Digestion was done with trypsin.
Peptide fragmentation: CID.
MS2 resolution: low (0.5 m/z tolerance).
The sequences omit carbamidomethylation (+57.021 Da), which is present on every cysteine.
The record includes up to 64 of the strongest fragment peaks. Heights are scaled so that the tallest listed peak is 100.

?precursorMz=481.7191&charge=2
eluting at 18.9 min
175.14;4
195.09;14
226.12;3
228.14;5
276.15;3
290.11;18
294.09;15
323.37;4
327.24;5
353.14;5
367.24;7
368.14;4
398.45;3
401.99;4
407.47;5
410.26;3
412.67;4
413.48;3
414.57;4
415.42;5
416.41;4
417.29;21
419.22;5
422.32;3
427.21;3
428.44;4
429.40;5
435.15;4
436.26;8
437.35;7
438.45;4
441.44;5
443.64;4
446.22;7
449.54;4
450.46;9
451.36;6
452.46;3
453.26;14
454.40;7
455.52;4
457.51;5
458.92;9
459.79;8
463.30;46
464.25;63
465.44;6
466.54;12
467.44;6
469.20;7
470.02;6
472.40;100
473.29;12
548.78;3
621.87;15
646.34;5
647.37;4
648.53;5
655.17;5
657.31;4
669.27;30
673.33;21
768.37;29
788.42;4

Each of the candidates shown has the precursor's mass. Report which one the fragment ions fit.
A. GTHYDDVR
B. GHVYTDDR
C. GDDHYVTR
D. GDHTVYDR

Choice B (GHVYTDDR). Matched b and y ions stand at 4 for A, 10 for B, 4 for C and 7 for D.

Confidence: 99%
Fragment annotation:
175.14 → y1
195.09 → b2
276.15 → b3-H2O
290.11 → y2
294.09 → b3
453.26 → y7(2+)
472.40 → precursor-H2O(2+)
669.27 → y5
673.33 → b6
768.37 → y6
788.42 → b7